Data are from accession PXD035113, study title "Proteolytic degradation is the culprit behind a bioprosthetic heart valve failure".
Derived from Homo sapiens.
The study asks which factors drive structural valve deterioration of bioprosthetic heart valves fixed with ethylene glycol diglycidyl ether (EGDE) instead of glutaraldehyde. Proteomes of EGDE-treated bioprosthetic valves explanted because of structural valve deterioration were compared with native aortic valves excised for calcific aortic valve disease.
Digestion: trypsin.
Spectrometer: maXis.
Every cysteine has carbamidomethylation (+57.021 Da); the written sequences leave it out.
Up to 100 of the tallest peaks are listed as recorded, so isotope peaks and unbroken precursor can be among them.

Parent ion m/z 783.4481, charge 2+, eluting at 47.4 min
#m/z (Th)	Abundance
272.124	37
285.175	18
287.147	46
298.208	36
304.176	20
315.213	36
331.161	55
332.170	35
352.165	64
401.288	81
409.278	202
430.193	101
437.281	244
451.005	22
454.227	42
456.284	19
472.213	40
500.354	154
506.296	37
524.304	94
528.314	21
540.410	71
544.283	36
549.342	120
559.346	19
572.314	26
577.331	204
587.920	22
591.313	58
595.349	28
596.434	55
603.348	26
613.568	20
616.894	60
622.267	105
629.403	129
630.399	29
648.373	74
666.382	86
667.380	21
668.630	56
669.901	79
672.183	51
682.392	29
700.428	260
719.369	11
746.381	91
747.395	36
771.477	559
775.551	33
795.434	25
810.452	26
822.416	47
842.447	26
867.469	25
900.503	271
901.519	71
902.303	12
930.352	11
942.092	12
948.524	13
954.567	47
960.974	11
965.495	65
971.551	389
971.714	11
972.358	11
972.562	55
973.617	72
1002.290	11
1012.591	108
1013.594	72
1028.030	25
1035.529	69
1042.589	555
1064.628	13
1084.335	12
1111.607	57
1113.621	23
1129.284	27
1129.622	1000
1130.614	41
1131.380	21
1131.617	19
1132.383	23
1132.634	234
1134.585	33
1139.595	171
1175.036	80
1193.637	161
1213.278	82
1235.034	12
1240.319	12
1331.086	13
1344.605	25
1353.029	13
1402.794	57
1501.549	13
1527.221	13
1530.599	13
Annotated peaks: 401.288 = y3; 500.354 = y4; 629.403 = y5; 700.428 = y6; 771.477 = y7; 900.503 = y8; 971.551 = y9; 1042.589 = y10; 1129.622 = y11; 437.281 = b4; 524.304 = b5; 595.349 = b6; 666.382 = b7; 795.434 = b8; 1111.607 = y11-H2O; 506.296 = b5-H2O; 577.331 = b6-H2O; 648.373 = b7-H2O; 409.278 = a4; 272.124 = internal-AAE; 667.380 = b7 iso1; 972.562 = y9 iso1
Suggested sequence: [Gln->pyro-Glu]-QVLLSAAEAAEVILR
Confidence: confident, 99%
Formula: C70H120N18O22
Intensity explained: 57%
Cleavages seen: 9 of 14
Protein: T-complex protein 1 subunit beta (CCT2, P78371)
Protein's organism: Homo sapiens
Neutral mass: 1564.882 Da